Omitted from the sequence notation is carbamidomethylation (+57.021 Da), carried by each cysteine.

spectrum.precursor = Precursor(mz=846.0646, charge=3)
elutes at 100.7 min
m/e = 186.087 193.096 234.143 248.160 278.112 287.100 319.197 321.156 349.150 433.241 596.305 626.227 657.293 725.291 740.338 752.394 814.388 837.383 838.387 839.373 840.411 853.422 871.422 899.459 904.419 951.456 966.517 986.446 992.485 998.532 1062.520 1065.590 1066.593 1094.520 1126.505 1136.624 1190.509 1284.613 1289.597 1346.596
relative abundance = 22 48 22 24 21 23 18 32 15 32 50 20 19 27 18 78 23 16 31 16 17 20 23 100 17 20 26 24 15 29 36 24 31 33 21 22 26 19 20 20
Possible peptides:
1. GAGYGM[Oxidation]DTIRVDGNDVFGVYNATK (probable)
Mods: oxidation on M6; Elemental formula: C109H166N30O38S; Precursor error: +0.8 ppm; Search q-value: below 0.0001; Protein match: 2-oxoisovalerate dehydrogenase subunit alpha (MEDL_18244, A0A8S3R720); Position in protein: 271-294; Observed mass: 2535.172 Da; Stretches of unproven order: G1-G3, G5-M6, D7-D12, G13-D15, G18-V19, T23-K24
Fragment assignments:
* 186.087 = b3
* 248.160 = y2
* 278.112 = int. GYG
* 287.100 = int. DGN
* 319.197 = y3
* 321.156 = a4
* 349.150 = b4
* 433.241 = y4
* 596.305 = y5
* 752.394 = y7
* 899.459 = y8
* 992.485 = y18²⁺
* 998.532 = y9
* 1062.520 = y20-CH4SO²⁺
* 1094.520 = y20²⁺
* 1284.613 = y12

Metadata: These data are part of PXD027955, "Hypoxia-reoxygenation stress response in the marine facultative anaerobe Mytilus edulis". Sample species: Mytilus edulis. Conditions of this sample: material: digestive gland mitochondria; extract: phosphoprotein enrichment; treatment: hypoxia-reoxygenation (10 min anoxia, 15 min reoxygenation). The digestion used trypsin. Tandem mass spectra were obtained on Q Exactive.